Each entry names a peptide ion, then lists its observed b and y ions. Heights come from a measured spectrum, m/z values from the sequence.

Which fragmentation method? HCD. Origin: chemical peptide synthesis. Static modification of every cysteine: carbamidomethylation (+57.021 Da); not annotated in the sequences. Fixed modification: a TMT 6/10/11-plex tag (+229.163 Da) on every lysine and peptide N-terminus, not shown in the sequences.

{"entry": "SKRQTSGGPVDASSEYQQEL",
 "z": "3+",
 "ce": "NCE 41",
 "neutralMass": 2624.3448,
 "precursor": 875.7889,
 "peak_list": [[132.10, 10, "y1"], [317.20, 1, "b1"], [389.20, 1, "y3"], [415.78, 2, "b3++"], [479.81, 1, "b4++"], [573.85, 1, "b6++"], [602.36, 2, "b7++"], [630.87, 14, "b8++"], [679.40, 6, "b9++"], [728.94, 12, "b10++"], [786.45, 100, "b11++"], [821.97, 16, "b12++"], [865.48, 11, "b13++"], [909.00, 9, "b14++"], [973.52, 20, "b15++"], [1055.05, 2, "b16++"], [1119.08, 2, "b17++"], [1260.74, 1, "b8"]]}

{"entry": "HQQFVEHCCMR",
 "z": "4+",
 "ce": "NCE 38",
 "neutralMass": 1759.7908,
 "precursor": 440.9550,
 "peak_list": [[175.12, 32, "y1"], [184.12, 21, "b1++"], [248.15, 32, "b2++"], [306.16, 14, "y2"], [312.18, 45, "b3++"], [367.23, 100, "b1"], [382.14, 35, "y5++"], [385.71, 15, "b4++"], [422.84, 9, "y9+++"], [466.19, 42, "y3"], [495.29, 28, "b2"], [496.20, 6, "y7++"], [569.73, 4, "y8++"], [623.35, 14, "b3"], [626.22, 98, "y4"], [763.28, 31, "y5"], [770.41, 5, "b4"], [892.32, 24, "y6"], [991.39, 7, "y7"]]}

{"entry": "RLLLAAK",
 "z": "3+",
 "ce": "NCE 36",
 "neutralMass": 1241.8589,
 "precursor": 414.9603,
 "peak_list": [[193.64, 31, "b1++"], [224.16, 3, "y2++"], [250.18, 15, "b2++"], [259.68, 1, "y3++"], [306.72, 20, "b3++"], [363.27, 18, "b4++"], [376.28, 59, "y1"], [386.27, 9, "b1"], [398.78, 18, "b5++"], [434.30, 8, "b6++"], [447.31, 91, "y2"], [499.36, 6, "b2"], [518.35, 100, "y3"], [612.44, 14, "b3"], [631.43, 26, "y4"], [725.52, 13, "b4"], [744.52, 9, "y5"], [796.56, 12, "b5"], [857.60, 5, "y6"], [867.60, 9, "b6"]]}

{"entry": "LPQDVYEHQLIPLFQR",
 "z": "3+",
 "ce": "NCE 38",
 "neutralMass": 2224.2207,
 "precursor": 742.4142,
 "peak_list": [[175.12, 21, "y1"], [303.18, 5, "y2"], [343.25, 51, "b1"], [440.31, 2, "b2"], [450.25, 5, "y3"], [563.33, 3, "y4"], [568.37, 8, "b3"], [576.34, 6, "y9++"], [606.32, 29, "b8++"], [660.38, 100, "y5"], [670.35, 47, "b9++"], [683.39, 78, "b4"], [726.89, 11, "b10++"], [773.47, 37, "y6"], [782.46, 42, "b5"], [886.55, 48, "y7"], [941.99, 3, "y15++"], [945.52, 22, "b6"], [1014.61, 37, "y8"], [1074.57, 50, "b7"], [1151.67, 13, "y9"], [1211.63, 4, "b8"], [1280.71, 6, "y10"]]}

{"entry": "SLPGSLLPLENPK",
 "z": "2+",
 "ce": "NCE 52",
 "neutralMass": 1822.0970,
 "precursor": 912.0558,
 "peak_list": [[317.20, 100, "b1"], [376.28, 16, "y1"], [430.29, 39, "b2"], [473.33, 32, "y2"], [527.34, 2, "b3"], [584.36, 9, "b4"], [587.37, 2, "y3"], [671.39, 19, "b5"], [784.48, 5, "b6"], [897.56, 1, "b7"]]}

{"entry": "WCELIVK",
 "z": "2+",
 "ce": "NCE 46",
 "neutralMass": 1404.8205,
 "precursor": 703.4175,
 "peak_list": [[376.28, 72, "y1"], [416.25, 50, "b1"], [475.34, 53, "y2"], [576.28, 40, "b2"], [588.43, 22, "y3"], [701.51, 9, "y4"], [705.32, 100, "b3"], [818.41, 47, "b4"], [830.55, 2, "y5"], [931.49, 14, "b5"], [990.59, 5, "y6"], [1030.56, 2, "b6"]]}

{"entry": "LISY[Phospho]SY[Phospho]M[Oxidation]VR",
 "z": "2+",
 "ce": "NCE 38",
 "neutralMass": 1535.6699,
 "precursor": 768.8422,
 "peak_list": [[175.12, 71, "y1"], [274.19, 19, "y2"], [343.25, 100, "b1"], [421.22, 3, "y3"], [456.34, 50, "b2"], [543.37, 15, "b3"], [786.40, 16, "b4"], [873.43, 12, "b5"], [1081.35, 3, "y7"], [1116.46, 10, "b6"], [1362.57, 3, "b8"]]}

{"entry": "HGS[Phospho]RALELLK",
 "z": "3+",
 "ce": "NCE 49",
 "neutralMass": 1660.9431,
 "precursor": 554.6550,
 "peak_list": [[184.12, 7, "b1++"], [212.63, 3, "b2++"], [367.23, 35, "b1"], [376.28, 100, "y1"], [424.25, 9, "b2"], [489.36, 63, "y2"], [602.44, 34, "y3"], [731.49, 17, "y4"], [844.57, 6, "y5"], [915.61, 7, "y6"]]}